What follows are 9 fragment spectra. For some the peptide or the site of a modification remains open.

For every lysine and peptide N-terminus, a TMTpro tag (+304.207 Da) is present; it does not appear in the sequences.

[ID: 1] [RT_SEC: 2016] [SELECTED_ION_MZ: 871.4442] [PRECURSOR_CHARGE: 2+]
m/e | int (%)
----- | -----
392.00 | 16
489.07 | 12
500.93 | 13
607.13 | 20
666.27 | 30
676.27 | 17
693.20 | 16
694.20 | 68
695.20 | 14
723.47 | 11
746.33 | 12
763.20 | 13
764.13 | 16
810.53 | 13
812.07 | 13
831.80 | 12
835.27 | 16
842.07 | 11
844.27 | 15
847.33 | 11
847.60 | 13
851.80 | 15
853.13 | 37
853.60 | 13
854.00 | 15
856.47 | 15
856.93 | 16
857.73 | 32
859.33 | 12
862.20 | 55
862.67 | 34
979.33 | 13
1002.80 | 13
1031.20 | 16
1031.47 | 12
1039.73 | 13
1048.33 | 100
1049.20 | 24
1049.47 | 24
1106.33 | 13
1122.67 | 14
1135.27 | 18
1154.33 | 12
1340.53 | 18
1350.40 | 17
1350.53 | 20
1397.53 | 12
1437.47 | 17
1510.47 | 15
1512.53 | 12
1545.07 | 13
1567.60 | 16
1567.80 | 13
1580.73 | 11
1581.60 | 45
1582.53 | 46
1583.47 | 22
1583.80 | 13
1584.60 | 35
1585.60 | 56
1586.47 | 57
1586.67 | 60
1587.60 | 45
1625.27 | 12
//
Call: SSQSS[Dehydrated]SQQFSGIGR (confidence 0.75); else SSQSSS[Dehydrated]QQFSGIGR (confidence 0.05); else SSQS[Dehydrated]SSQQFSGIGR (confidence 0.05)
Positional isomers that this scan does not fully resolve.
Assignments (top candidate): {"1048.33": "y10", "694.20": "b4", "862.20": "precursor-H2O^2", "666.27": "a4", "1049.20": "y10+i", "607.13": "b3", "1350.53": "y13", "1135.27": "y11", "1340.53": "b10", "676.27": "b4-H2O", "764.13": "y7", "1567.60": "b13", "392.00": "b1", "1510.47": "b12", "695.20": "b4+i", "763.20": "b5", "1106.33": "b8", "979.33": "y9", "489.07": "y5", "746.33": "b5-NH3 or y7-H2O", "1397.53": "b11"}

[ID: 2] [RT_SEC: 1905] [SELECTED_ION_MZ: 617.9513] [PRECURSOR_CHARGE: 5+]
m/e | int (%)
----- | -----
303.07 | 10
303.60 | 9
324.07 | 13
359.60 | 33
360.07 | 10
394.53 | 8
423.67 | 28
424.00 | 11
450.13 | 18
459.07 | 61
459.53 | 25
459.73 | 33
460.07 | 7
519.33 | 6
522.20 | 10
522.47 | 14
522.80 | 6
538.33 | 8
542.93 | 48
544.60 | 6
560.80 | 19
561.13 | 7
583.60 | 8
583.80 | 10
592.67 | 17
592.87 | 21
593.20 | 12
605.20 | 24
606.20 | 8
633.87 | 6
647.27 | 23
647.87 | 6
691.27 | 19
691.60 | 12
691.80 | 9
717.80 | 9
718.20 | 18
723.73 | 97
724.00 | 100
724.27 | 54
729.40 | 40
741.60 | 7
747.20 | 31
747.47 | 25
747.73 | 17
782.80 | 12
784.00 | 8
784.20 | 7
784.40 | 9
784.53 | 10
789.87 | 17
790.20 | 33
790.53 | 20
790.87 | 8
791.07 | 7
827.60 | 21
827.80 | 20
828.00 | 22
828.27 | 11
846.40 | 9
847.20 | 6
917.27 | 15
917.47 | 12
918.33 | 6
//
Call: LNDAQAPKEEDNN[Deamidated]KPGK (confidence 0.60); else LNDAQAPKEEDN[Deamidated]NKPGK (confidence 0.40)
Positional isomers that this scan does not fully resolve.
Assignments (top candidate): {"724.00": "b8^2", "790.20": "y13^3", "605.20": "y3", "647.27": "b3", "691.27": "y7^2 or y10^3", "718.20": "b4", "917.27": "b6", "828.27": "b5-H2O", "846.40": "b5", "606.20": "y3+i", "519.33": "y4^2", "633.87": "y6^2"}

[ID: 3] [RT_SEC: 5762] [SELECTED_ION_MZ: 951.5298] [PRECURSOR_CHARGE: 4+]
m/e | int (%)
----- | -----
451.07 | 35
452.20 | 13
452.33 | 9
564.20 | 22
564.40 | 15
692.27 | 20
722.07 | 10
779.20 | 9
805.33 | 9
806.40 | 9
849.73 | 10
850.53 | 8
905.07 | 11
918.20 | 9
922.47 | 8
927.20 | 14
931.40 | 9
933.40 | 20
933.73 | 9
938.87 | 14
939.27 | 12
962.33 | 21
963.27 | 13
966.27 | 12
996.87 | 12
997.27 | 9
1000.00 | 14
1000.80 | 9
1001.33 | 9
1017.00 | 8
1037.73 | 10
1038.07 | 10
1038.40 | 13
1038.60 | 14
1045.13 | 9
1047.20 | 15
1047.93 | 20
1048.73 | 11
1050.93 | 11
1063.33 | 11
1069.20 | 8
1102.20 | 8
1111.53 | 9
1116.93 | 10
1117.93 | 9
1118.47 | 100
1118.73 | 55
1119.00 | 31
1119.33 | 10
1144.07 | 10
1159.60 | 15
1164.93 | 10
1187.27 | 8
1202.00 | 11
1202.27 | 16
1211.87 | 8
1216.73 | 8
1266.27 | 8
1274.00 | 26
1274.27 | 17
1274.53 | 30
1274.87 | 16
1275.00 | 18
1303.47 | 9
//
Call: no confident match

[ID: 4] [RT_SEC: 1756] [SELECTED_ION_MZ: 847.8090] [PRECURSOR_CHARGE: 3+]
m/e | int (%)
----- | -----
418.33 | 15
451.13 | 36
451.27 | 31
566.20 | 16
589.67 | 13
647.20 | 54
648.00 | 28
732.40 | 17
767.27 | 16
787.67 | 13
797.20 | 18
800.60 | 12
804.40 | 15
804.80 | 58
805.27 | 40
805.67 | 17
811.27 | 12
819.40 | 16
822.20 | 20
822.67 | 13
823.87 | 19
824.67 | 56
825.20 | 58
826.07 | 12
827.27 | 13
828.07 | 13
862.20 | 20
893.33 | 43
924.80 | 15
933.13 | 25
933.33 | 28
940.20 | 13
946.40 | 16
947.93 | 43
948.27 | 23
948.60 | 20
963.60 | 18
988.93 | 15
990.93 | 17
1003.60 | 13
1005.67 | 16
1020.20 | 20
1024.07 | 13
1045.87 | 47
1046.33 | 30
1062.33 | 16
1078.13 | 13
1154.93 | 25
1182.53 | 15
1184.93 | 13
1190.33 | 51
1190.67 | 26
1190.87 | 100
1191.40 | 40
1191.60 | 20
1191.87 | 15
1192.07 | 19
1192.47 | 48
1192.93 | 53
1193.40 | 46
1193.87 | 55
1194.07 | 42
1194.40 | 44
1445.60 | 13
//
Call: LNDSQAPKADAQQN[Deamidated]K (confidence 0.85); else LNDSQAPKADAQQ[Deamidated]NK (confidence 0.10); else LNDSQAPKADAQ[Deamidated]QNK (confidence 0.05)
Positional isomers that this scan does not fully resolve.
Modified residues: deamidation on N14
Elemental formula: C90[13C]21H184N24[15N]6O36
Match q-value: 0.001
Assignments (top candidate): {"825.20": "b10^2", "804.80": "y9^2", "647.20": "b3", "1045.87": "b14^2", "893.33": "y5", "947.93": "y12^2", "451.13": "y1", "933.33": "b6", "822.20": "y4", "862.20": "b5", "767.27": "b9^2", "1005.67": "y13^2", "566.20": "y2", "988.93": "b13^2"}

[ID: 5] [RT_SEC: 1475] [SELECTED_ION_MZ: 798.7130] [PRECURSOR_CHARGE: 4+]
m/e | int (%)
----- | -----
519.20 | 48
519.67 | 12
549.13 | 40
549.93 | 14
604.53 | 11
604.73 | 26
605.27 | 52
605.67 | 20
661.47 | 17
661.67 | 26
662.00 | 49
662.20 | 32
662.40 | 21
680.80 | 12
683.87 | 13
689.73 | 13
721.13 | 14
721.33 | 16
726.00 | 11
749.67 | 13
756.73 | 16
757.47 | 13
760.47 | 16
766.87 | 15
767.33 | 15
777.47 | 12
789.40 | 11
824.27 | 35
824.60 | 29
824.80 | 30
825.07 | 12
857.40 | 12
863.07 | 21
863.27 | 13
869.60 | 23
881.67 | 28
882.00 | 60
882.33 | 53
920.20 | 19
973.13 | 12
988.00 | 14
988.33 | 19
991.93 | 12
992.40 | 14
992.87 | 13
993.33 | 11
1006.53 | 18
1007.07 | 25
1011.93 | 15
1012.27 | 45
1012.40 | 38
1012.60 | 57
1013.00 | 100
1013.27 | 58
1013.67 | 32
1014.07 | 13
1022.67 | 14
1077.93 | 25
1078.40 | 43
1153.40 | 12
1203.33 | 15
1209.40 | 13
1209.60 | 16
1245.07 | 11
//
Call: EDGN[Deamidated]KPGKEDGNKPGK (confidence 0.80); else EDGNKPGKEDGN[Deamidated]KPGK (confidence 0.10)
Positional isomers that this scan does not fully resolve.
Assignments (top candidate): {"882.00": "y14^3", "605.27": "y3", "1012.27": "b11-H2O^2", "1078.40": "b12^2", "549.13": "b2", "662.40": "y7^2 or b10^3", "721.33": "b4", "992.87": "b10^2"}

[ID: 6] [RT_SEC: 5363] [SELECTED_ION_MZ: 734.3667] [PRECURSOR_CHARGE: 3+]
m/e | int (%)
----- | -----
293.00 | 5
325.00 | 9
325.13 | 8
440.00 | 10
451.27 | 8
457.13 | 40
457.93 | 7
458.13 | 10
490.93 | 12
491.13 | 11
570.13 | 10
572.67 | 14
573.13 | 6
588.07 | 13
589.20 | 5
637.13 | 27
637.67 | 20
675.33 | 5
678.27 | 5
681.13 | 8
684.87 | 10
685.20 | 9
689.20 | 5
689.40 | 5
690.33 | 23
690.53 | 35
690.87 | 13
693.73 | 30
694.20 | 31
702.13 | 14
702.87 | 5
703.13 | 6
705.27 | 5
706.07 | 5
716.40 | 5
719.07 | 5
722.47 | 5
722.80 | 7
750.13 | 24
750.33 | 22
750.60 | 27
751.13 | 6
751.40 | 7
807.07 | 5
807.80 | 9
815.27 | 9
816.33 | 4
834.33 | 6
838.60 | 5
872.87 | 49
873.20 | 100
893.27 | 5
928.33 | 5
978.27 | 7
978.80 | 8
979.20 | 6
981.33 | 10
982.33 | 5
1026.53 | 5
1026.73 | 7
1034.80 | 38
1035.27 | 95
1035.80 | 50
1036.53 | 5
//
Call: DQQSAFYEILNMPNLN (confidence 0.90)
Modified residues: only the fixed ones
Elemental formula: C91[13C]7H150N22[15N]2O31S
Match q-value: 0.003
Assignments: {"873.20": "b12^2", "1035.27": "b15^2", "457.13": "y4", "694.20": "b9^2", "637.13": "b8^2", "750.60": "b10^2", "702.13": "y6", "572.67": "b7^2", "588.07": "y5", "491.13": "b6^2", "570.13": "y5-H2O", "981.33": "b6", "440.00": "y4-NH3", "684.87": "b9-H2O^2", "807.80": "b11^2", "815.27": "y7", "834.33": "b5", "928.33": "y8", "982.33": "b6+i", "589.20": "y5+i"}

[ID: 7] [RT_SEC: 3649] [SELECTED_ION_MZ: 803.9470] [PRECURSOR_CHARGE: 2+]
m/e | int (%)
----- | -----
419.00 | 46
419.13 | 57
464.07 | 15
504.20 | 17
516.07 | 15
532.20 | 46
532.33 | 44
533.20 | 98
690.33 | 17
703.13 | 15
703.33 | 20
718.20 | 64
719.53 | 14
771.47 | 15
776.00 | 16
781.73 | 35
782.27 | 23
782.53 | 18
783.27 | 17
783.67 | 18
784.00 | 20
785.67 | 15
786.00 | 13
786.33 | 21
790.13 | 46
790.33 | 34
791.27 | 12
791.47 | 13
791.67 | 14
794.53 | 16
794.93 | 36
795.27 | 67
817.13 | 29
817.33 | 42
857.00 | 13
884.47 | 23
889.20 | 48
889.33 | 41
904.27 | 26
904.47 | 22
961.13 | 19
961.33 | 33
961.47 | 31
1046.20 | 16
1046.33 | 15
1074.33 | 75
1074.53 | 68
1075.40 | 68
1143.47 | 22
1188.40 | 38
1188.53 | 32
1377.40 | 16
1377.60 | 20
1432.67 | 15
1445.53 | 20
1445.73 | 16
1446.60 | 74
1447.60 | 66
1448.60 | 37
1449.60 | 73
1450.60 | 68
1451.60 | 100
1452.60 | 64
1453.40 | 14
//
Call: NLWVSGLS[Dehydrated]STTR (confidence 0.70); else NLWVSGLSS[Dehydrated]TTR (confidence 0.10); else NLWVSGLSST[Dehydrated]TR (confidence 0.05); else NLWVSGLSSTT[Dehydrated]R (confidence 0.05)
Positional isomers that this scan does not fully resolve.
Assignments (top candidate): {"533.20": "y5", "1074.33": "b7", "1075.40": "y10", "718.20": "b3", "419.13": "b1", "889.20": "y9", "790.13": "y8", "532.20": "b2", "817.33": "b4", "1188.40": "y11", "794.93": "precursor-H2O^2", "961.33": "b6", "904.27": "b5", "1143.47": "b8", "703.33": "y7", "690.33": "a3", "504.20": "a2", "1432.67": "b11", "516.07": "y5-NH3", "464.07": "y4"}

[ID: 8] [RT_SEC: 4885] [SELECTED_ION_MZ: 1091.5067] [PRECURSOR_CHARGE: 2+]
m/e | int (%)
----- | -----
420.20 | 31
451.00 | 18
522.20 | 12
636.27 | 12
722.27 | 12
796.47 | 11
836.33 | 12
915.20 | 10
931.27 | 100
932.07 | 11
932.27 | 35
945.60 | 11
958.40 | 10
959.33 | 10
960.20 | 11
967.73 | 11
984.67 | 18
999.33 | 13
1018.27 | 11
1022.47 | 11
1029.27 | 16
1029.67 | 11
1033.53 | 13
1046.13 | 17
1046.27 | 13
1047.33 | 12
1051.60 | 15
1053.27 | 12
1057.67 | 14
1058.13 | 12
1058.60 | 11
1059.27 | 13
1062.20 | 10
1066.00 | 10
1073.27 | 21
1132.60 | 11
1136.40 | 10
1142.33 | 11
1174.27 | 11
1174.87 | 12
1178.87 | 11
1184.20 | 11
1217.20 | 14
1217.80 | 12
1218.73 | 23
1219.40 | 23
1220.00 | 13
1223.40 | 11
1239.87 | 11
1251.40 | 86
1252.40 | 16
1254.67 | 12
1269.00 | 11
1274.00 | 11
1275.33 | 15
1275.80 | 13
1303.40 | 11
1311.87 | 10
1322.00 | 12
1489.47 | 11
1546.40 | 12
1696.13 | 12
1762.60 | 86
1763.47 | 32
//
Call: N[Deamidated]SEGWEQN[Deamidated]GLYEFFR (confidence 0.99)
Modified residues: deamidation on N1 and deamidation on N8
Elemental formula: C93[13C]7H137N21[15N]2O32
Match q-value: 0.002
Assignments: {"931.27": "y7", "1762.60": "y14", "1251.40": "b8", "1763.47": "y14+i", "420.20": "b1", "451.00": "y3-H2O", "1046.13": "y8", "1252.40": "b8+i", "1029.27": "y8-NH3", "1546.40": "y12", "636.27": "b3", "1489.47": "y11", "1303.40": "y10", "1174.27": "y9", "1136.40": "b7"}

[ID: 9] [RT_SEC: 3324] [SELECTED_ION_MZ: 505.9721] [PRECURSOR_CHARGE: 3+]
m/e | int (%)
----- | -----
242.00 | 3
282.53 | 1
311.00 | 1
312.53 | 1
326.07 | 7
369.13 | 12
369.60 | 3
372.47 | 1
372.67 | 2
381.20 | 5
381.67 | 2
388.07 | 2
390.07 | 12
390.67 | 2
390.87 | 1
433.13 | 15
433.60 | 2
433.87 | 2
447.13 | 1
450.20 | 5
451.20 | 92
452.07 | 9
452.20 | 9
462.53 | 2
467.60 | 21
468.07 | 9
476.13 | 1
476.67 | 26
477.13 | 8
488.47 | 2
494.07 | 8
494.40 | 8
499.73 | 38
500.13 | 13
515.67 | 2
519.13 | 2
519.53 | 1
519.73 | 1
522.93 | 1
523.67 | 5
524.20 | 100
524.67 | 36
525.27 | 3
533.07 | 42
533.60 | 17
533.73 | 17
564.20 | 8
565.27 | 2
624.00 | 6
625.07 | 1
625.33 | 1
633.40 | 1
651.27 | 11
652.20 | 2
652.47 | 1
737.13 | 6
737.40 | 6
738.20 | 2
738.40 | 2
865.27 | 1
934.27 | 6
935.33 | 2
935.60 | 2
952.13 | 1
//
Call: N[Deamidated]GFIQSLK (confidence 0.95)
Modified residues: deamidation on N1
Elemental formula: C57[13C]14H116N12[15N]4O19
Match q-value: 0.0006
Assignments: {"524.20": "b7-H2O^2", "451.20": "y1", "533.07": "b7^2", "499.73": "precursor-H2O^3", "476.67": "b6^2", "467.60": "b6-H2O^2", "433.13": "b5^2 or y1-H2O", "390.07": "y4^2", "369.13": "b4^2", "651.27": "y3", "452.07": "y1+i", "477.13": "b2", "564.20": "y2", "326.07": "y3^2", "737.40": "b4", "381.20": "y4-H2O^2", "565.27": "y2+i", "652.20": "y3+i"}

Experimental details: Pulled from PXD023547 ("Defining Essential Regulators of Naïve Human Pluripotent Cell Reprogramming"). Species sampled: Homo sapiens. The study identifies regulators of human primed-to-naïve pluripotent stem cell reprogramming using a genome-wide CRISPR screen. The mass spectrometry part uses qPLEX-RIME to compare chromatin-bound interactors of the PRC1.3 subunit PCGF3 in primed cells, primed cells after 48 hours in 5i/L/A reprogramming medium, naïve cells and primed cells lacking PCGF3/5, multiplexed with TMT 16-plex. Recorded for this sample: material: pluripotent stem cell chromatin; extract: anti-PCGF3+5 chromatin immunoprecipitation (RIME). Digestion was done with trypsin. Spectra from Orbitrap Fusion Lumos, fragmentation method CID. Fragment m/z values are accurate only to about 0.5.